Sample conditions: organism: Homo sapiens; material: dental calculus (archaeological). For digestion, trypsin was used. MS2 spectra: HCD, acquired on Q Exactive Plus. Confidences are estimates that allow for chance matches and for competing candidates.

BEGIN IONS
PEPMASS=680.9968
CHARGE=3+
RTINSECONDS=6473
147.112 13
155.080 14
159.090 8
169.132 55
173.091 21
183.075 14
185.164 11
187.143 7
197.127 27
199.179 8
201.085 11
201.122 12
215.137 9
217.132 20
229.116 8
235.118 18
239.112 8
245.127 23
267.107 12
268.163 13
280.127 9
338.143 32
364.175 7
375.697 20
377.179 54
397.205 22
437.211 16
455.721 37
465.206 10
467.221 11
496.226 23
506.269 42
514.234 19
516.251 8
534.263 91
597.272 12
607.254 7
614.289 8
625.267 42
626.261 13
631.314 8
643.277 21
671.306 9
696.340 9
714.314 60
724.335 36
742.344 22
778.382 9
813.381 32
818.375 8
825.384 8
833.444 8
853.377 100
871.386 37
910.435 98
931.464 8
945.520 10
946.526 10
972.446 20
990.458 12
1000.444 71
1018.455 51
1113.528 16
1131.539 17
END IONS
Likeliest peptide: EAGFTHVEFLPVAEHPFGG
Confidence in the match: 99%
Mods: none
Formula: C96H133N23O27
Matched intensity: 78%
Backbone bonds with an ion: 11 of 18
Peptide ends: one end was not made by the enzyme
Peak annotations: y3 280.127 | y4 377.179 | y5 514.234 | y7 714.314 | y8 813.381 | y9 910.435 | y9++ 455.721 | b2 201.085 | b6 643.277 | b7 742.344 | b8 871.386 | b9 1018.455 | b10 1131.539 | b2-H2O 183.075 | b6-H2O 625.267 | b7-H2O 724.335 | b8-H2O 853.377 | b9-H2O 1000.444 | b10-H2O 1113.528 | a2 173.091 | a9 990.458 | internal-PV-CO 169.132 | internal-PV 197.127 | internal-VE-CO 201.122 | internal-PF-CO 217.132 | internal-VE 229.116 | internal-HP 235.118 | internal-TH 239.112 | internal-PF 245.127 | internal-EH 267.107 | internal-PVA 268.163 | internal-AEH 338.143 | internal-PVAE 397.205 | internal-VAEH 437.211 | internal-THVE 467.221 | internal-PVAEH 534.263 | internal-PVAEHP 631.314